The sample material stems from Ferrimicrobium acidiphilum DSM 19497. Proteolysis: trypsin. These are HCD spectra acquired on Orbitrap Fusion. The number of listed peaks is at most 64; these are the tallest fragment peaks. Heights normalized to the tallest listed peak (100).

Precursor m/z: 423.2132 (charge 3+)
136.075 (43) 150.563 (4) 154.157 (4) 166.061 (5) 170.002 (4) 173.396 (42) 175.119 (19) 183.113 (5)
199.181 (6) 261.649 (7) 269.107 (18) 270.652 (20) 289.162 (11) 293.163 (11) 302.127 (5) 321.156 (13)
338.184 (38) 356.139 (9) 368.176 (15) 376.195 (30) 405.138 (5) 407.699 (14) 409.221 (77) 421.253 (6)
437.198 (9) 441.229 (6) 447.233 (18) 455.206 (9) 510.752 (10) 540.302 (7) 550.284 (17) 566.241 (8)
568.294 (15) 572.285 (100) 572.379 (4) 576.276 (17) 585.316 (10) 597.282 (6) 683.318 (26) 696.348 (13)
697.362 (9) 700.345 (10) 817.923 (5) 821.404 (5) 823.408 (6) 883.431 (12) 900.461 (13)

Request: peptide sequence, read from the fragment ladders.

For precursor m/z 423.2132 and charge 3+: neutral mass 1266.618 Da.

The y-ion series, read from the C-terminus, with a start of 19.018 (water plus a proton):
y1 175.119: +156.101 = R
y2 338.184: +163.065 = Y
y3 409.221: +71.037 = A
y4 572.285: +163.064 = Y
y5 700.345: +128.060 = Q
y7 900.461: +200.116 = tentatively L/I + S, or T + V, order unknown
Remaining mass between the last y ion and MH+: 367.16 = residues left unassigned

Reading the b ions from the N-terminus, with a proton (1.007) as the start:
b(n) 368.176: +367.169 = residues left unassigned
b(n) 455.206: +87.030 = S
b(n) 568.294: +113.088 = L/I
b(n) 696.348: +128.054 = Q

Combined: [gap 367.169]SLQYAYR. These steps give only the mass of each gap. L stands for leucine or isoleucine, which have the same mass.

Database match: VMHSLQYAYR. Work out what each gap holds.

VMH accounts for the 367.169 gap (calc. 367.168).
Its calculated mass is 1266.618 Da, and the precursor gives 1266.618.

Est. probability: 99%
Ions assigned:
136.075  Y immonium
175.119  y1
269.107  internal-MH
321.156  y2-NH3
338.184  y2
356.139  internal-MHS
368.176  b3
409.221  y3
437.198  b4-H2O
455.206  b4
510.752  y8-NH3^2+
540.302  a5
550.284  b5-H2O
568.294  b5
572.285  y4
576.276  y9-NH3^2+
683.318  y5-NH3
696.348  b6
700.345  y5
883.431  y7-NH3
900.461  y7